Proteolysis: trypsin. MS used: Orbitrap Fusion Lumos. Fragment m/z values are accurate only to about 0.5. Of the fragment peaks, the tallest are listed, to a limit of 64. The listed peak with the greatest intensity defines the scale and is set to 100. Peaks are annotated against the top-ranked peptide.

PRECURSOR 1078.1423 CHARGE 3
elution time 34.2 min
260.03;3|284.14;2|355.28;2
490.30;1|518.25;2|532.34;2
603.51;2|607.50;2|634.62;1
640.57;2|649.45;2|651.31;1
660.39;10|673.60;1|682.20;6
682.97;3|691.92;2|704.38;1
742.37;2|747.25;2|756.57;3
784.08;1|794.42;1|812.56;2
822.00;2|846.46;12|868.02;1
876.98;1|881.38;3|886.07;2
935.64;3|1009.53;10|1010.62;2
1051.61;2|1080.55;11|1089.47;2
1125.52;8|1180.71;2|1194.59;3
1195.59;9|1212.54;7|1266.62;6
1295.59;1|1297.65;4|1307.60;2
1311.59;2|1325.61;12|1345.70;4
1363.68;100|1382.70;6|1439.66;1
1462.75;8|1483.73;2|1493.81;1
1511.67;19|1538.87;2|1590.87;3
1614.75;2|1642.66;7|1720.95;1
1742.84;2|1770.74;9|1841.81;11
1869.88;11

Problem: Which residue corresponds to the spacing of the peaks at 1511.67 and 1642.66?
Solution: Spacing 130.99 -> methionine (M), residue mass 131.04.

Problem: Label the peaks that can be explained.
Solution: y4 532.34; y6 +GA 660.39; y7 +W 846.46; y8 +Y 1009.53; y9 +A 1080.55; y10 +D 1195.59; y11 +A 1266.62; y12 +P 1363.68; y13 +V 1462.75; y14 +Q 1590.87; b5 651.31; b7 +TE 881.38; b9 +ED 1125.52; b10 +S 1212.54; b11 +L 1325.61; b12 +G 1382.70; b12++ 691.92; b13 +E 1511.67; b13++ 756.57; b14 +M 1642.66; b15 +Q 1770.74; b16 +V 1869.88; b16++ 935.64; y12-H2O 1345.70; a11 1297.65; a13 1483.73; a16 1841.81; y8 iso1 1010.62

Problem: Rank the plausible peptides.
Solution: SEDYRTEEDSLGEMQVPADAYWGAQTQR 0.99

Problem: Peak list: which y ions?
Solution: y4, y6, y7, y8, y9, y10, y11, y12, y13 and y14.

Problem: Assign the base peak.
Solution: The peak at m/z 1363.68 belongs to y12, i.e. the last 12 residues (PADAYWGAQTQR), charge 1+.

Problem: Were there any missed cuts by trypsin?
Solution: The count is 1, after R5.

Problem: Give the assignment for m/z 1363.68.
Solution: For m/z 1363.68, the assignment is y12: the last 12 residues (PADAYWGAQTQR), charge 1+.